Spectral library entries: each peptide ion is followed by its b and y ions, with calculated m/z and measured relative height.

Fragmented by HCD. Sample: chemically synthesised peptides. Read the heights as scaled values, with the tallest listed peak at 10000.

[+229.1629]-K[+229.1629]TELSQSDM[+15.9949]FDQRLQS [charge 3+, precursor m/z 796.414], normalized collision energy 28
  (409.263, 1875) <b3^2>
  (465.805, 1250) <b4^2>
  (509.321, 1250) <b5^2>
  (573.350, 3125) <b6^2>
  (616.866, 1875) <b7^2>
  (631.352, 9375) <y5>
  (674.380, 6875) <b8^2>
  (746.379, 1250) <y6>
  (747.897, 1250) <b9^2>
  (821.432, 625) <b10^2>
  (878.945, 10000) <b11^2>
  (893.448, 625) <y7>
  (1040.483, 1875) <y8>
  (1242.542, 625) <y10>

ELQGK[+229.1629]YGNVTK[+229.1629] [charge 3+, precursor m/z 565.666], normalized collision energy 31
  (239.165, 147) <y2^2>
  (243.134, 735) <b2>
  (371.193, 294) <b3>
  (376.276, 3970) <y1>
  (393.240, 294) <b5^2>
  (474.771, 294) <b6^2>
  (477.323, 10000) <y2>
  (503.282, 294) <b7^2>
  (560.303, 735) <b8^2>
  (576.392, 3235) <y3>
  (609.838, 147) <b9^2>
  (634.392, 883) <y7^2>
  (662.903, 7500) <y8^2>
  (690.435, 2354) <y4>
  (726.932, 3088) <y9^2>
  (747.456, 3823) <y5>
  (785.472, 441) <b5>
  (910.520, 2059) <y6>
  (948.535, 294) <b6>
  (1005.557, 294) <b7>
  (1119.600, 294) <b8>

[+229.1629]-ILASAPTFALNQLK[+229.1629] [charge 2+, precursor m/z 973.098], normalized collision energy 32
  (343.254, 7900) <b1>
  (376.276, 5601) <y1>
  (456.338, 6602) <b2>
  (489.360, 2600) <y2>
  (527.375, 6602) <b3>
  (614.407, 7100) <b4>
  (617.418, 2000) <y3>
  (630.879, 600) <y9^2>
  (666.398, 200) <y10^2>
  (685.445, 10000) <b5>
  (731.461, 3101) <y4>
  (782.497, 200) <b6>
  (844.545, 1899) <y5>
  (883.545, 900) <b7>
  (915.582, 2100) <y6>
  (1030.613, 1100) <b8>
  (1062.651, 900) <y7>
  (1101.651, 1600) <b9>
  (1163.699, 500) <y8>
  (1214.735, 900) <b10>
  (1260.751, 9600) <y9>
  (1328.778, 600) <b11>
  (1331.788, 2000) <y10>
  (1418.820, 2800) <y11>
  (1456.836, 700) <b12>
  (1489.858, 2400) <y12>
  (1569.920, 600) <b13>
  (1602.942, 2500) <y13>

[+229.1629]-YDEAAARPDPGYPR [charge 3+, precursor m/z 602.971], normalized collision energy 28
  (175.119, 100) <y1>
  (503.761, 500) <b7^2>
  (508.260, 300) <b2>
  (585.804, 400) <y11^2>
  (589.309, 5601) <y5>
  (609.801, 10000) <b9^2>
  (637.303, 300) <b3>
  (650.326, 300) <y12^2>
  (686.838, 200) <b11^2>
  (708.340, 200) <b4>
  (768.370, 500) <b12^2>
  (779.377, 100) <b5>
  (801.389, 200) <y7>
  (816.896, 100) <b13^2>

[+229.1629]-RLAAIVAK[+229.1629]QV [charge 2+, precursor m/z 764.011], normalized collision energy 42
  (246.145, 337) <y2>
  (377.760, 450) <b5^2>
  (386.271, 10000) <b1>
  (427.295, 562) <b6^2>
  (499.355, 1349) <b2>
  (570.393, 1573) <b3>
  (603.403, 4382) <y3>
  (641.430, 9551) <b4>
  (674.440, 6519) <y4>
  (705.471, 2135) <b9^2>
  (754.514, 2135) <b5>
  (773.508, 3259) <y5>
  (853.582, 1573) <b6>
  (886.592, 1573) <y6>
  (924.619, 3147) <b7>
  (957.629, 1349) <y7>
  (1028.667, 1349) <y8>
  (1141.751, 2360) <y9>

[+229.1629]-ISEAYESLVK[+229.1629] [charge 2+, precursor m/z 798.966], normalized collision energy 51
  (343.254, 7300) <b1>
  (376.276, 4600) <y1>
  (430.286, 5801) <b2>
  (475.344, 1500) <y2>
  (559.329, 10000) <b3>
  (588.428, 300) <y3>
  (630.366, 5498) <b4>
  (675.460, 500) <y4>
  (793.429, 1899) <b5>
  (804.503, 100) <y5>
  (922.472, 1300) <b6>
  (1009.504, 300) <b7>

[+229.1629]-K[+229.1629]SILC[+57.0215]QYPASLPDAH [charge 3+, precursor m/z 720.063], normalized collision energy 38
  (156.077, 10000) <y1>
  (227.114, 3799) <y2>
  (294.218, 300) <b1^2>
  (337.734, 1100) <b2^2>
  (342.141, 800) <y3>
  (394.276, 1899) <b3^2>
  (404.203, 100) <y8^2>
  (439.194, 4600) <y4>
  (450.818, 2300) <b4^2>
  (530.833, 3899) <b5^2>
  (552.278, 400) <y5>
  (587.428, 800) <b1>
  (594.862, 8799) <b6^2>
  (639.310, 200) <y6>
  (674.460, 700) <b2>
  (676.394, 5298) <b7^2>
  (710.347, 200) <y7>
  (724.920, 200) <b8^2>
  (760.439, 1200) <b9^2>
  (787.544, 800) <b3>
  (803.955, 500) <b10^2>
  (807.400, 700) <y8>
  (900.628, 1000) <b4>
  (1060.659, 600) <b5>
  (1188.718, 1200) <b6>
  (1351.781, 700) <b7>

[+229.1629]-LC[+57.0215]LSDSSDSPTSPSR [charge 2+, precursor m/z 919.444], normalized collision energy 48
  (175.119, 7095) <y1>
  (262.151, 581) <y2>
  (343.254, 10000) <b1>
  (359.204, 4187) <y3>
  (446.236, 2325) <y4>
  (503.285, 8955) <b2>
  (547.283, 349) <y5>
  (616.369, 2325) <b3>
  (644.336, 1976) <y6>
  (703.401, 1047) <b4>
  (731.368, 6162) <y7>
  (818.428, 3372) <b5>
  (846.395, 233) <y8>
  (905.460, 581) <b6>
  (992.492, 349) <b7>
  (1020.459, 698) <y10>
  (1107.519, 1163) <b8>

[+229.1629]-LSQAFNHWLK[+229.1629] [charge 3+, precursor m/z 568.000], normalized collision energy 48
  (343.254, 4199) <b1>
  (376.276, 9399) <y1>
  (430.286, 3999) <b2>
  (489.360, 10000) <y2>
  (514.280, 300) <b7^2>
  (558.345, 9702) <b3>
  (629.382, 8301) <b4>
  (675.439, 3000) <y3>
  (776.450, 2500) <b5>
  (812.498, 300) <y4>
  (890.493, 2500) <b6>
  (926.541, 100) <y5>

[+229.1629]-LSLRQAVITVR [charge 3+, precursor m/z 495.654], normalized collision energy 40
  (175.119, 10000) <y1>
  (274.187, 700) <y2>
  (343.254, 2300) <b1>
  (350.239, 3401) <b4^2>
  (375.235, 2300) <y3>
  (414.269, 1000) <b5^2>
  (430.286, 4099) <b2>
  (449.787, 1700) <b6^2>
  (488.319, 4299) <y4>
  (499.321, 5898) <b7^2>
  (528.338, 500) <y9^2>
  (543.370, 2700) <b3>
  (555.863, 3799) <b8^2>
  (571.854, 1400) <y10^2>
  (587.388, 2400) <y5>
  (606.387, 3999) <b9^2>
  (655.922, 1600) <b10^2>
  (658.425, 3101) <y6>
  (699.471, 600) <b4>
  (786.483, 2500) <y7>